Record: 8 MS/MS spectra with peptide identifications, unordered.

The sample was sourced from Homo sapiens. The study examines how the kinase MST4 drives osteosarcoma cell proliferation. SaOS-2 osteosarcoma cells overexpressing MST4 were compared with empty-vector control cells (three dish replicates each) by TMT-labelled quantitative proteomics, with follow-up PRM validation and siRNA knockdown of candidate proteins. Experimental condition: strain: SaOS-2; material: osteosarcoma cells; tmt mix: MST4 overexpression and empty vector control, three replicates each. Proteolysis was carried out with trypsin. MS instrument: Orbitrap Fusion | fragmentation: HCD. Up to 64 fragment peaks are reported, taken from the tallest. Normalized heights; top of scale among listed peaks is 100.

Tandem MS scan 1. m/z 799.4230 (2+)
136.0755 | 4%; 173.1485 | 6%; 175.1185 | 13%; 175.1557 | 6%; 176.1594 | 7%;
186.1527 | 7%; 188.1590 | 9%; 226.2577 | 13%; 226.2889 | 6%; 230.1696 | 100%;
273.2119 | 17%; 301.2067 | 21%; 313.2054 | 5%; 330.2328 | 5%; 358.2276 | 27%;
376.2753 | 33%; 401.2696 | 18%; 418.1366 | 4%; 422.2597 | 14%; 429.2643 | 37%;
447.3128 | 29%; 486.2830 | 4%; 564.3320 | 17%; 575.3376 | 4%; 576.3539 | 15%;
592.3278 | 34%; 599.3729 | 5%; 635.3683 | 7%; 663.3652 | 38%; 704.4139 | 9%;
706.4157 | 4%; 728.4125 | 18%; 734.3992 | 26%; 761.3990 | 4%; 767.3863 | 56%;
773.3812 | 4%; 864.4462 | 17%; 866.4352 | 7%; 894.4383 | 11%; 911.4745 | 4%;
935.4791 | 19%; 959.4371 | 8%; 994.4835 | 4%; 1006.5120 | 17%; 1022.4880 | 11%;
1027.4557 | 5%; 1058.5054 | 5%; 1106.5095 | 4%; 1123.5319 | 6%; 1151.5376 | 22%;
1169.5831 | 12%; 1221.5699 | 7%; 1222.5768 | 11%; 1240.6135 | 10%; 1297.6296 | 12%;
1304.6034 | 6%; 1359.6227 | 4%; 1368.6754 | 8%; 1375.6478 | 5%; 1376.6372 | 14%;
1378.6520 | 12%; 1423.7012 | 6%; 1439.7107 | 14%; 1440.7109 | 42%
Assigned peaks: 376.2753 is y1+ +K[TMT6plex] | 447.3128 is y2+ +A | 576.3539 is y3+ +E | 704.4139 is y4+ +Q | 864.4462 is y5+ +C[Carbamidomethyl] | 935.4791 is y6+ +A | 1006.5120 is y7+ +A | 1169.5831 is y8+ +Y | 1240.6135 is y9+ +A | 1297.6296 is y10+ +G | 301.2067 is b1+ +[TMT6plex]-A | 358.2276 is b2+ +G | 429.2643 is b3+ +A | 592.3278 is b4+ +Y | 663.3652 is b5+ +A | 734.3992 is b6+ +A | 894.4383 is b7+ +C[Carbamidomethyl] | 1022.4880 is b8+ +Q | 1151.5376 is b9+ +E | 1222.5768 is b10+ +A | 273.2119 is a1+ | 330.2328 is a2+ | 401.2696 is a3+ | 564.3320 is a4+ | 635.3683 is a5+ | 866.4352 is a7+ | 1123.5319 is a9+ | 418.1366 is internal C[Carbamidomethyl]QE | 136.0755 is imm(Y) | 230.1696 is whole tag
Sequences that fit:
1. [TMT6plex]-AGAYAAC[Carbamidomethyl]QEAK[TMT6plex] 99%
Explained intensity: 64%
Cleavages seen: 10 of 10
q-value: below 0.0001
Organism: Homo sapiens
Measured neutral mass: 1596.831 Da

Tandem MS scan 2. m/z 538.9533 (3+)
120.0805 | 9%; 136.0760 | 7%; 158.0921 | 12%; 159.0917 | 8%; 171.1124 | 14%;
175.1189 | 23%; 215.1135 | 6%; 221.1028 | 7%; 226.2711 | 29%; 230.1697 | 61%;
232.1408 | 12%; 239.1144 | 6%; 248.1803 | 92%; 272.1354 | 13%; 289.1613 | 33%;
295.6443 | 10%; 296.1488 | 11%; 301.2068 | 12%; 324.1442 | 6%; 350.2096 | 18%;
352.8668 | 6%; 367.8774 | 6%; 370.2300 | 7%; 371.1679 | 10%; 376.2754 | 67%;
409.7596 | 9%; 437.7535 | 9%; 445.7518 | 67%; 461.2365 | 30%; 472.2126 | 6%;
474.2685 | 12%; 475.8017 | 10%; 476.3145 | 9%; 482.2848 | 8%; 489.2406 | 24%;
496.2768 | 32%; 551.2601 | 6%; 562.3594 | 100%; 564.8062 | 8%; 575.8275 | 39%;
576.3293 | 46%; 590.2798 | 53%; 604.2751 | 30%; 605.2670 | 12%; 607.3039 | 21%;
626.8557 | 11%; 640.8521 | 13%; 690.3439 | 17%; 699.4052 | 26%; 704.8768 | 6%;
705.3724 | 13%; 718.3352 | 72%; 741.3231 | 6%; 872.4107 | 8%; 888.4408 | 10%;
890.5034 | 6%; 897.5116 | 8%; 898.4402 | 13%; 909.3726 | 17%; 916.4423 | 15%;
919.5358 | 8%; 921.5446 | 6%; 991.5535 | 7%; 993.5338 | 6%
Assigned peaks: 376.2754 is y1+ +K[TMT6plex] | 562.3594 is y2+ +W | 350.2096 is y3++ +H | 897.5116 is y5+ +PT | 301.2068 is b1+ +[TMT6plex]-A | 461.2365 is b2+ +C[Carbamidomethyl] | 590.2798 is b3+ +E | 718.3352 is b4+ +Q | 916.4423 is b6+ +PT | 690.3439 is a4+ | 888.4408 is a6+ | 159.0917 is imm(W) | 230.1697 is whole tag
Sequences that fit:
1. [TMT6plex]-AC[Carbamidomethyl]EQPTHWK[TMT6plex] 99%
Explained intensity: 37%
Cleavages seen: 7 of 8
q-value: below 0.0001
Organism: Homo sapiens
Measured neutral mass: 1613.838 Da

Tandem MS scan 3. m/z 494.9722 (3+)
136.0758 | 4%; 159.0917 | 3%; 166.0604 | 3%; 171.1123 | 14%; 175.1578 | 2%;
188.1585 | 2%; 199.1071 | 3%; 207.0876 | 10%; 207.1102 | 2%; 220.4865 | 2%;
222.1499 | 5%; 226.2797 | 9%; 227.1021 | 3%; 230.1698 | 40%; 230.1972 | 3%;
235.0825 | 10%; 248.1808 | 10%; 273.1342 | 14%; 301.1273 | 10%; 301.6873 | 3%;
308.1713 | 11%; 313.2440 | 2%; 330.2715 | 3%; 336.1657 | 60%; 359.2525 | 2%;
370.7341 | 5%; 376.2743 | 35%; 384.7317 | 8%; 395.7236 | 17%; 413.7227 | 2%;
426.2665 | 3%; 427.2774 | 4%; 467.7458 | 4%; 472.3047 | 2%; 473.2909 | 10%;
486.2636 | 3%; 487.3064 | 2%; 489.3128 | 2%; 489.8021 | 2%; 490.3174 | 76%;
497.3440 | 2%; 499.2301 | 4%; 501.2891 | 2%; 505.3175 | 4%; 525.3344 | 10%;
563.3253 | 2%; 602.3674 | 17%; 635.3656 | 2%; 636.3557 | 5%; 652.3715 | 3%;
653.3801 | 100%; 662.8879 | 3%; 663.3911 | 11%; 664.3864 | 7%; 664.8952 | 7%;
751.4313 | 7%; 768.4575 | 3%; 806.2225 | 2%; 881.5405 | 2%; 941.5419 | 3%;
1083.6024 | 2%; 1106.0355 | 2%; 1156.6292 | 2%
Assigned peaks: 376.2743 is y1+ +K[TMT6plex] | 505.3175 is y2+ +E | 602.3674 is y3+ +P | 301.6873 is y3++ | 941.5419 is y6+ +PEL | 222.1499 is b2++ +[TMT6plex]-GR | 768.4575 is b5+ +VPE | 384.7317 is b5++ | 881.5405 is b6+ +L | 489.8021 is b7++ +P | 359.2525 is y1-NH3+ | 487.3064 is y2-H2O+ | 426.2665 is b2-NH3+ | 525.3344 is b3-NH3+ | 751.4313 is b5-NH3+ | 230.1698 is whole tag
Sequences that fit:
1. [TMT6plex]-GRVPELPEK[TMT6plex] 99%
Explained intensity: 24%
Cleavages seen: 6 of 8
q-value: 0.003
Organism: Homo sapiens
Measured neutral mass: 1481.895 Da

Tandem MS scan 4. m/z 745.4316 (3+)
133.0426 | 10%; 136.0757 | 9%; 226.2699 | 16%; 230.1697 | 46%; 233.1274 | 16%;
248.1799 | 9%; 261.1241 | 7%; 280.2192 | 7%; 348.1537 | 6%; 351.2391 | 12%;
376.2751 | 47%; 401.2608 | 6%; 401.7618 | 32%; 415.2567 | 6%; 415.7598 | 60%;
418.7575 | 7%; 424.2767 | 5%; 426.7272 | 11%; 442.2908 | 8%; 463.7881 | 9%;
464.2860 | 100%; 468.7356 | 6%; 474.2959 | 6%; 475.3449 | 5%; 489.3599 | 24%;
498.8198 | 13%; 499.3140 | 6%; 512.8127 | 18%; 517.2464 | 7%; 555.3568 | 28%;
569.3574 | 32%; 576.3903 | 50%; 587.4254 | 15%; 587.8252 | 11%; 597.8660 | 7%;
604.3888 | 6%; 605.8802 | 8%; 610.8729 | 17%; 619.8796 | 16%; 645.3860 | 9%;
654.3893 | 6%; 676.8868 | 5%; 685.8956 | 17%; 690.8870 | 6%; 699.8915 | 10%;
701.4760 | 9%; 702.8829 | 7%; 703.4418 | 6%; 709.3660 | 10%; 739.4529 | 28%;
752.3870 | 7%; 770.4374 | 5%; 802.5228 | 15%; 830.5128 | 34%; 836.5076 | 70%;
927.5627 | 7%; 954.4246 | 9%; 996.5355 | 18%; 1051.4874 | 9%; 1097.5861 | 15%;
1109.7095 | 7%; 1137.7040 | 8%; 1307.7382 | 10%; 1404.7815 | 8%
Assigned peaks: 376.2751 is y1+ +K[TMT6plex] | 489.3599 is y2+ +L | 576.3903 is y3+ +S | 739.4529 is y4+ +Y | 836.5076 is y5+ +P | 418.7575 is y5++ | 996.5355 is y6+ +C[Carbamidomethyl] | 1097.5861 is y7+ +T | 1404.7815 is y10+ +PPL | 702.8829 is y10++ | 587.4254 is b1+ +[TMT6plex]-K[TMT6plex] | 701.4760 is b2+ +N | 351.2391 is b2++ | 830.5128 is b3+ +E | 415.7598 is b3++ | 927.5627 is b4+ +P | 464.2860 is b4++ | 512.8127 is b5++ +P | 1137.7040 is b6+ +L | 569.3574 is b6++ | 619.8796 is b7++ +T | 699.8915 is b8++ +C[Carbamidomethyl] | 610.8729 is b7-H2O++ | 690.8870 is b8-H2O++ | 802.5228 is a3+ | 1109.7095 is a6+ | 233.1274 is internal PY-CO | 261.1241 is internal PY | 348.1537 is internal PYS | 133.0426 is imm(C(cam)) | 136.0757 is imm(Y) | 230.1697 is whole tag
Sequences that fit:
1. [TMT6plex]-K[TMT6plex]NEPPLTC[Carbamidomethyl]PYSLK[TMT6plex] 99%
Explained intensity: 70%
Cleavages seen: 12 of 12
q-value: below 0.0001
Organism: Homo sapiens
Measured neutral mass: 2233.273 Da

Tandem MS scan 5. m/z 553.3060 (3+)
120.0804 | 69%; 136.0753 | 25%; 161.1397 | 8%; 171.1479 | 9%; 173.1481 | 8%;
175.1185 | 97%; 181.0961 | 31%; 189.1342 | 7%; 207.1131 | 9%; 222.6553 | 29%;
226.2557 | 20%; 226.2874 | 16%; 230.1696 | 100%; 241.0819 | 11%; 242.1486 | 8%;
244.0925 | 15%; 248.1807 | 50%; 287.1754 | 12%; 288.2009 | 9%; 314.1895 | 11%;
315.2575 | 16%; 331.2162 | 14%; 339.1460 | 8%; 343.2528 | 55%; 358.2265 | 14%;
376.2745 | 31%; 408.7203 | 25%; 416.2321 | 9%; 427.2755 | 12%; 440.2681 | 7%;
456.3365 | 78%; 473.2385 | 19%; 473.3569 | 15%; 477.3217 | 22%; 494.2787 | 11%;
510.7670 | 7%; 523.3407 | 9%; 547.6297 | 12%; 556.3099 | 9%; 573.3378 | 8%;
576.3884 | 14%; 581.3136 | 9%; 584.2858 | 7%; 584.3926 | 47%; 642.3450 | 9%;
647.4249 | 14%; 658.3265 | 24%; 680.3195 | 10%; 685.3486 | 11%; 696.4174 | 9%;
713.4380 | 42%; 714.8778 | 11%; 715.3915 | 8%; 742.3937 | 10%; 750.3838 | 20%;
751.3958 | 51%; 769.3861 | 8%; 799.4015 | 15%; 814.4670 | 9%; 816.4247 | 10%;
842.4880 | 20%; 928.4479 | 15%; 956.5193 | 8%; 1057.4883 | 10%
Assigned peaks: 175.1185 is y1+ +R | 331.2162 is y2+ +R | 222.6553 is y3++ +L | 573.3378 is y4+ +E | 287.1754 is y4++ | 816.4247 is y6+ +NE | 408.7203 is y6++ | 473.2385 is y7++ +E | 658.3265 is y10++ +LQE | 343.2528 is b1+ +[TMT6plex]-L | 456.3365 is b2+ +L | 584.3926 is b3+ +Q | 713.4380 is b4+ +E | 842.4880 is b5+ +E | 956.5193 is b6+ +N | 742.3937 is b10++ | 314.1895 is y2-NH3+ | 427.2755 is y3-NH3+ | 556.3099 is y4-NH3+ | 685.3486 is y5-NH3+ | 799.4015 is y6-NH3+ | 928.4479 is y7-NH3+ | 1057.4883 is y8-NH3+ | 696.4174 is b4-NH3+ | 315.2575 is a1+ | 547.6297 is p-NH3+++ | 242.1486 is internal LQ | 244.0925 is internal EN | 230.1696 is whole tag
Sequences that fit:
1. [TMT6plex]-LLQEENEELRR 99%
Explained intensity: 56%
Cleavages seen: 10 of 10
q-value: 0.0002
Organism: Homo sapiens
Measured neutral mass: 1656.896 Da

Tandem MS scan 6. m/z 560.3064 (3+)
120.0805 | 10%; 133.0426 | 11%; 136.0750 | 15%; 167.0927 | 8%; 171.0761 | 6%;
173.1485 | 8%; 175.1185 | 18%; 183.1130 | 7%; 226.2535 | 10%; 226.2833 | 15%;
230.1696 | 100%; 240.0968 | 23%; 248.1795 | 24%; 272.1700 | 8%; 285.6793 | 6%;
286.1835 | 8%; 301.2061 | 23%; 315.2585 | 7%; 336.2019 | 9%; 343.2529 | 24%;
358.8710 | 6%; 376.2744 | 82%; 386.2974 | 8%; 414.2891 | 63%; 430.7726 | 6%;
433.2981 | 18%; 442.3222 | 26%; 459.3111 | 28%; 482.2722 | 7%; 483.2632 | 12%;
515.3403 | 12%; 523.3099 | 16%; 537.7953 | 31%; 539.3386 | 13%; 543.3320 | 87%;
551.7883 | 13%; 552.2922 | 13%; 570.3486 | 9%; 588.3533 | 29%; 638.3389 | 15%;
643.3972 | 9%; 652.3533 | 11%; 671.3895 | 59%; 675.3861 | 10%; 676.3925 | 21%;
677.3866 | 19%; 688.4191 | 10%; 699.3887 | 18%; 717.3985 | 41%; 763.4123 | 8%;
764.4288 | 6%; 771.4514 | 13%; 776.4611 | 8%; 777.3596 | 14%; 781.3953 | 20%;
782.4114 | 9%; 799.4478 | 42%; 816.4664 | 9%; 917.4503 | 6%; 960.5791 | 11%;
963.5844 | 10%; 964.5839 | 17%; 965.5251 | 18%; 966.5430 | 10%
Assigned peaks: 376.2744 is y1+ +K[TMT6plex] | 523.3099 is y2+ +M[Oxidation] | 652.3533 is y3+ +E | 781.3953 is y4+ +E | 301.2061 is b1+ +[TMT6plex]-A | 414.2891 is b2+ +L | 543.3320 is b3+ +E | 671.3895 is b4+ +Q | 799.4478 is b5+ +Q | 459.3111 is y2-CH4SO+ | 588.3533 is y3-CH4SO+ | 717.3985 is y4-CH4SO+ | 816.4664 is y5-CH4SO+ | 386.2974 is a2+ | 515.3403 is a3+ | 643.3972 is a4+ | 771.4514 is a5+ | 230.1696 is whole tag
Sequences that fit:
1. [TMT6plex]-ALEQQVEEM[Oxidation]K[TMT6plex] 99%
Explained intensity: 53%
Cleavages seen: 9 of 9
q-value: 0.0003
Organism: Homo sapiens
Measured neutral mass: 1677.897 Da

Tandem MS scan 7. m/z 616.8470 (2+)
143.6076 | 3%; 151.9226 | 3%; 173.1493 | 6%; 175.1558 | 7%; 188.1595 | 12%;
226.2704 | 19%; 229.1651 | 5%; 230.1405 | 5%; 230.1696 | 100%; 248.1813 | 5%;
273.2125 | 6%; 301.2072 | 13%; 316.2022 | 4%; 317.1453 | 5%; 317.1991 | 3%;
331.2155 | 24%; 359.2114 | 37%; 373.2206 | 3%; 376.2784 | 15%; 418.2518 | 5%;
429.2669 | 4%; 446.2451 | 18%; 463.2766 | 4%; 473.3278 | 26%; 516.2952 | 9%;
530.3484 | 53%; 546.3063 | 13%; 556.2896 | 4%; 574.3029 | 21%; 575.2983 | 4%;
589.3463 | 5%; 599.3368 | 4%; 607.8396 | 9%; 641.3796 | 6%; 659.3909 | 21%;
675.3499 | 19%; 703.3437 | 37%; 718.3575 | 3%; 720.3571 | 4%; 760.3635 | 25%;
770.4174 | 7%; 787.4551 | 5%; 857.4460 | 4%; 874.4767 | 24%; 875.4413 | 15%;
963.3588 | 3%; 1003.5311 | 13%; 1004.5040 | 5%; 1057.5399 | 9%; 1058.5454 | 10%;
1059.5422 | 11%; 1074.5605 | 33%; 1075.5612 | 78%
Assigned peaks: 376.2784 is y1+ +K[TMT6plex] | 473.3278 is y2+ +P | 530.3484 is y3+ +G | 659.3909 is y4+ +E | 787.4551 is y5+ +Q | 874.4767 is y6+ +S | 359.2114 is b1+ +[TMT6plex]-E | 446.2451 is b2+ +S | 574.3029 is b3+ +Q | 703.3437 is b4+ +E | 760.3635 is b5+ +G | 641.3796 is y4-H2O+ | 770.4174 is y5-NH3+ | 857.4460 is y6-NH3+ | 556.2896 is b3-H2O+ | 331.2155 is a1+ | 418.2518 is a2+ | 546.3063 is a3+ | 675.3499 is a4+ | 607.8396 is p-H2O++ | 230.1696 is whole tag
Sequences that fit:
1. [TMT6plex]-ESQEGPK[TMT6plex] 99%
Explained intensity: 60%
Cleavages seen: 6 of 6
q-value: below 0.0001
Organism: Homo sapiens
Measured neutral mass: 1231.679 Da

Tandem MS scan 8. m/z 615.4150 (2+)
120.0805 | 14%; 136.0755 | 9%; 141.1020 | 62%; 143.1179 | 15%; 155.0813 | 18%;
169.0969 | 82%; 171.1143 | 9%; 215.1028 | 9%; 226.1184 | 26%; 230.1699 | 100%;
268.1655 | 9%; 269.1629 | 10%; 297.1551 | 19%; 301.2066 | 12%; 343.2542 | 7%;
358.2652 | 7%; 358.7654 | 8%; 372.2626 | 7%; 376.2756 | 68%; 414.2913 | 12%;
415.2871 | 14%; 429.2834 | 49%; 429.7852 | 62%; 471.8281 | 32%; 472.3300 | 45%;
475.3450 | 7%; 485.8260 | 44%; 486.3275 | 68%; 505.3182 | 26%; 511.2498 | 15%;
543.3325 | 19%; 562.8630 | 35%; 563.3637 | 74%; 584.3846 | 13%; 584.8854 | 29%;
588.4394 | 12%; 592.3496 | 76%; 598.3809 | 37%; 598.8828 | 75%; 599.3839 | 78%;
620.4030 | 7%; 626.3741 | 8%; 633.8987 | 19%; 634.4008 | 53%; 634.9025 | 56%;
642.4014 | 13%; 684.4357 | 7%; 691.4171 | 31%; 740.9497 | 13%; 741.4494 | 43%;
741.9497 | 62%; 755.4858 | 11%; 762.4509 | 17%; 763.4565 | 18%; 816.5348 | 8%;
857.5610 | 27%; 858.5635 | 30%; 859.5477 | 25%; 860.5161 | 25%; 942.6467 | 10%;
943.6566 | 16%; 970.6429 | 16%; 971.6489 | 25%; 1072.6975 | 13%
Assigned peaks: 376.2756 is y1+ +K[TMT6plex] | 475.3450 is y2+ +V | 816.5348 is y5+ +EVL | 301.2066 is b1+ +[TMT6plex]-A | 414.2913 is b2+ +L | 543.3325 is b3+ +E | 642.4014 is b4+ +V | 755.4858 is b5+ +L | 358.2652 is y1-H2O+ | 230.1699 is whole tag
Sequences that fit:
1. [TMT6plex]-ALEVLVK[TMT6plex] 90%
Explained intensity: 14%
Cleavages seen: 6 of 6
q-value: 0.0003
Organism: Homo sapiens
Measured neutral mass: 1228.815 Da